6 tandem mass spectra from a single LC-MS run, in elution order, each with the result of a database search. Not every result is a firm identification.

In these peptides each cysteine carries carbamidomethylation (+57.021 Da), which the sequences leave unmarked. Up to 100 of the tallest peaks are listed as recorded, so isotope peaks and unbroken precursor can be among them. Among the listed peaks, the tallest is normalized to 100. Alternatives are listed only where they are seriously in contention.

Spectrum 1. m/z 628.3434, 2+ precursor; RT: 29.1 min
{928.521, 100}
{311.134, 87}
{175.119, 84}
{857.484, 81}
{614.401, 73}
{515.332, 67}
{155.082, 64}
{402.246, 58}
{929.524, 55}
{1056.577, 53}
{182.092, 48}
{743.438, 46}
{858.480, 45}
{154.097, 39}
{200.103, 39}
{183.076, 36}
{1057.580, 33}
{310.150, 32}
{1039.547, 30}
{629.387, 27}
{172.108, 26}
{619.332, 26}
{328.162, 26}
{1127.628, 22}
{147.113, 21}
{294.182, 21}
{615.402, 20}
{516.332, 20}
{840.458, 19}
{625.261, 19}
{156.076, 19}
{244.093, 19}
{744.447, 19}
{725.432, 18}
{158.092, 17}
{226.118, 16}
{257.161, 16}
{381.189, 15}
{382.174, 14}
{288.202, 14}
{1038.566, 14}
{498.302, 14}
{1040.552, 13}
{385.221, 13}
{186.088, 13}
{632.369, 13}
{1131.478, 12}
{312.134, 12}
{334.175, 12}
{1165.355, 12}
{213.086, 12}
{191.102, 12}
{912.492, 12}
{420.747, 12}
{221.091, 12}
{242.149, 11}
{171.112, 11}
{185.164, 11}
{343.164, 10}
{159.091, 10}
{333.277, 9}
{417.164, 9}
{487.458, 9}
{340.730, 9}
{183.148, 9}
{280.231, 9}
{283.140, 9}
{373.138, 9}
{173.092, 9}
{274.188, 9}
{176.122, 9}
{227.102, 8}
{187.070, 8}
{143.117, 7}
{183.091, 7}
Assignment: QAQANEVLGAVR [99%]
Modifications: none; Theoretical neutral mass: 1254.6680 Da; Measured neutral mass: 1254.672 Da; Order taken from the database: Q1-A2, G9-A10
Assigned peaks:
928.521  y9+
311.134  b3-NH3+
175.119  y1+
857.484  y8+
614.401  y6+
515.332  y5+
402.246  y4+
929.524  y9+ isotope
1056.577  y10+
182.092  b2-H2O+
743.438  y7+
858.480  y8+ isotope
200.103  b2+
183.076  b2-NH3+
1057.580  y10+ isotope
310.150  b3-H2O+
1039.547  y10-NH3+
172.108  a2+
619.332  p-H2O++
328.162  b3+
615.402  y6+ isotope
516.332  y5+ isotope
840.458  y8-NH3+
625.261  b6-NH3+
244.093  internal-NE
744.447  y7+ isotope
725.432  y7-H2O+
158.092  y1-NH3+
257.161  y2-NH3+
381.189  b4-H2O+
382.174  b4-NH3+
1038.566  y10-H2O+
498.302  y5-NH3+
1040.552  y10-NH3+ isotope
385.221  y4-NH3+
186.088  internal-AN
312.134  b3-NH3+ isotope
242.149  internal-LGA
171.112  internal-LG
274.188  y2+
176.122  y1+ isotope
143.117  internal-LG-CO

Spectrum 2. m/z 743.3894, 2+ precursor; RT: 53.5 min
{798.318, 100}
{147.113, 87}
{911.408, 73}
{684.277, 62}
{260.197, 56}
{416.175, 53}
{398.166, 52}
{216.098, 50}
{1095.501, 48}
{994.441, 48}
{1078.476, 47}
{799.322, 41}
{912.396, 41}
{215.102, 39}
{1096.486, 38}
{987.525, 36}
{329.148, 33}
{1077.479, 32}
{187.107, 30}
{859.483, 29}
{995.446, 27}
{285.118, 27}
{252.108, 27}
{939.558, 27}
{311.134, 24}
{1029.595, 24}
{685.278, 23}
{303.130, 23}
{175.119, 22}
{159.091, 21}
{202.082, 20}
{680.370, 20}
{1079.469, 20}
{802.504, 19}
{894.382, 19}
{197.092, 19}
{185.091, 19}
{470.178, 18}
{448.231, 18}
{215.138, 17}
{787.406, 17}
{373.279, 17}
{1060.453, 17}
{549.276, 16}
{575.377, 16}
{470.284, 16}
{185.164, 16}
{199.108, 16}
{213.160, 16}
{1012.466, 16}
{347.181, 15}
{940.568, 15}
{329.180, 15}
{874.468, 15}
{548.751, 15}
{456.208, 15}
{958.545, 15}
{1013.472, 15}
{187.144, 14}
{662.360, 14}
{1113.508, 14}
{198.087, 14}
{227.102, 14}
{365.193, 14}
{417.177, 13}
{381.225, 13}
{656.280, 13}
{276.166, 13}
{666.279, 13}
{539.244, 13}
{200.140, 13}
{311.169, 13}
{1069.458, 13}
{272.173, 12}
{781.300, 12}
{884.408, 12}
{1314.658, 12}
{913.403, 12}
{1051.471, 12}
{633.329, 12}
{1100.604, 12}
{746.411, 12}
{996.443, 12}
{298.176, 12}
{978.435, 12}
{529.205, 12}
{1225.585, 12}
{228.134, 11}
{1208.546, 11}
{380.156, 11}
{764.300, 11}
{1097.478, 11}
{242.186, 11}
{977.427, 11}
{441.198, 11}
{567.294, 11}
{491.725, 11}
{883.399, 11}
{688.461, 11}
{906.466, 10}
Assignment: [Acetyl]-ATNSMHNLTTLIK [99%]
Modifications: acetylation on the N-terminus; Theoretical neutral mass: 1484.7657 Da; Measured neutral mass: 1484.764 Da; Order taken from the database: A1-T2
Assigned peaks:
798.318  b7+
147.113  y1+
911.408  b8+
684.277  b6+
260.197  y2+
416.175  b4+
398.166  b4-H2O+
216.098  internal-TN
1095.501  b10-H2O+
994.441  b9-H2O+
799.322  b7+ isotope
215.102  b2+
1096.486  b10-NH3+
329.148  b3+
187.107  a2+
995.446  b9-H2O+ isotope
285.118  internal-TNS-H2O
252.108  internal-HN
939.558  y8+
311.134  b3-H2O+
685.278  b6+ isotope
303.130  internal-TNS
202.082  internal-NS
802.504  y7+
894.382  b8-NH3+
197.092  b2-H2O+
470.178  internal-NSMH
215.138  internal-LT
373.279  y3+
575.377  y5+
470.284  y8++
940.568  y8+ isotope
329.180  internal-NLT
456.208  b8++
187.144  internal-LT-CO
1113.508  b10+
198.087  internal-TN-H2O
365.193  internal-HNL
417.177  b4+ isotope
656.280  a6+
200.140  internal-NL-CO
311.169  internal-NLT-H2O
781.300  b7-NH3+
996.443  b9-H2O+ 2nd isotope
529.205  b5-H2O+
228.134  internal-NL
242.186  y2-H2O+
688.461  y6+

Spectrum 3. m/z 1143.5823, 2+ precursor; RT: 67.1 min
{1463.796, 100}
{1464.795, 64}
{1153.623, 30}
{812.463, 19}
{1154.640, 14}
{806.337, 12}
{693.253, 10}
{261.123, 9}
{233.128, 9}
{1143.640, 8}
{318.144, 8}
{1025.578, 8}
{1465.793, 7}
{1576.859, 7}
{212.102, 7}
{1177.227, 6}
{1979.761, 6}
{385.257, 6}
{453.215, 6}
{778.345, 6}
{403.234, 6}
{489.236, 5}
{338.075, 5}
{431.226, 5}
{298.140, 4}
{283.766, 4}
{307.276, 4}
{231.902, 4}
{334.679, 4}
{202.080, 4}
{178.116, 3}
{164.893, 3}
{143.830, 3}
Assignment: DNYGPYLPNVGAVNPTTGAPIR [90%]
Modifications: none; Theoretical neutral mass: 2285.1440 Da; Measured neutral mass: 2285.150 Da; Order taken from the database: D1-Y6, P8-V10, G11-A12, V13-N14, P15-A19, P20-R22
Assigned peaks:
1463.796  y15+
1464.795  y15+ isotope
1153.623  y12+
812.463  y8+
806.337  b7-NH3+
693.253  b6-NH3+
261.123  internal-PY
233.128  internal-PY-CO
318.144  internal-YGP
1025.578  y10+
1465.793  y15+ 2nd isotope
1576.859  y16+
212.102  internal-PN
385.257  y3+
431.226  internal-GPYL
202.080  a2+

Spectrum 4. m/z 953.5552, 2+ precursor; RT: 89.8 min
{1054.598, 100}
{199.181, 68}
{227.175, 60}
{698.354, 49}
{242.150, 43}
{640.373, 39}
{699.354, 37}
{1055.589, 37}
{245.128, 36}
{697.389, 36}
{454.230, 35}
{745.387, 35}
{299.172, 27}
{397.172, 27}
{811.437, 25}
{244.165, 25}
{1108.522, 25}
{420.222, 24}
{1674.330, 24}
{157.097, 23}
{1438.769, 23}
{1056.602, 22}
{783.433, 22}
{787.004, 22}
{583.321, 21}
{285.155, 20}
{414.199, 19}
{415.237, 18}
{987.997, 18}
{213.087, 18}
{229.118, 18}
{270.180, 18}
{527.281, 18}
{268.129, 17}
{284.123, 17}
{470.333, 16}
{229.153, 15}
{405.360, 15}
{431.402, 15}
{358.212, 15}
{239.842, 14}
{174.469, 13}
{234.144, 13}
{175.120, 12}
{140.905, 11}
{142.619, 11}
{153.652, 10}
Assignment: LIIQGVEVPFLGPADIPK [90%]
Modifications: none; Theoretical neutral mass: 1905.0975 Da; Measured neutral mass: 1905.096 Da; Order taken from the database: I3-Q4, G5-V8, P9-L11, P13-I16, P17-K18
Assigned peaks:
1054.598  y10+
199.181  a2+
227.175  b2+
640.373  y6+
697.389  y7+
299.172  internal-IQG
244.165  y2+
1438.769  y14+
583.321  internal-PFLGPA
285.155  internal-QGV
414.199  internal-QGVE
284.123  internal-PAD
358.212  internal-PFL

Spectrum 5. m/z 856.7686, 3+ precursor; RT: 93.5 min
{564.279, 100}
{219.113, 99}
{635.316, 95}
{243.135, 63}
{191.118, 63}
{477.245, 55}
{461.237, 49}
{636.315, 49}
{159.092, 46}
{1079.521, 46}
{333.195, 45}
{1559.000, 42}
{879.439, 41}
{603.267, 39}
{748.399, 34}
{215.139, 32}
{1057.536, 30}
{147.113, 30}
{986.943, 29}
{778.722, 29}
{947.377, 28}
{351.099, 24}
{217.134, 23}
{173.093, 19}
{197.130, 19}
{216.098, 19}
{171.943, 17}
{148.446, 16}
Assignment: FALEIVKEETDLTAEMLASGSWK [90%]
Modifications: none; Theoretical neutral mass: 2567.2829 Da; Measured neutral mass: 2567.284 Da; Order taken from the database: F1-A2, L3-E4, I5-T13, A14-E15, G20-S21
Assigned peaks:
564.279  y5+
219.113  b2+
635.316  y6+
243.135  internal-LE
191.118  a2+
477.245  y4+
461.237  b4+
636.315  y6+ isotope
159.092  W immonium
1079.521  y10+
333.195  y2+
879.439  y8+
748.399  y7+
215.139  internal-LT
147.113  y1+
173.093  internal-TA
197.130  internal-LT-H2O
216.098  internal-ASG

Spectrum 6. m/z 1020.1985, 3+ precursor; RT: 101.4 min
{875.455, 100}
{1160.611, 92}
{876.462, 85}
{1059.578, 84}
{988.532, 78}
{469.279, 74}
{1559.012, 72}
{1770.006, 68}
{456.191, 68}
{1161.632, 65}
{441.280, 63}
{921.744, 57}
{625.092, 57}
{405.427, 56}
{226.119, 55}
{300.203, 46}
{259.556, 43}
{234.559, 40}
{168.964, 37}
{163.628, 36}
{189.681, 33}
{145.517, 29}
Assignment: AGGLGIIPGGFDFSPSSPQLTALTNELTAAR [60%]
Measured neutral mass: 3057.574 Da
Assigned peaks:
875.455  y8+
1160.611  y11+
876.462  y8+ isotope
1059.578  y10+
988.532  y9+
469.279  b6+
441.280  a6+

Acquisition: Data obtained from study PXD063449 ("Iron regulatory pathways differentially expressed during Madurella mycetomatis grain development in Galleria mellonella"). The origin of the sample is Madurella mycetomatis. Sample conditions: strain: MM55; material: mycelia; treatment: iron limitation; time: 7 days; medium: iron-deplete yeast nitrogen base with glucose and glutamine, pH 6.5; extract: SDS lysate, FASP tryptic digest. Protein cleavage by trypsin. Measured on Q Exactive (HCD).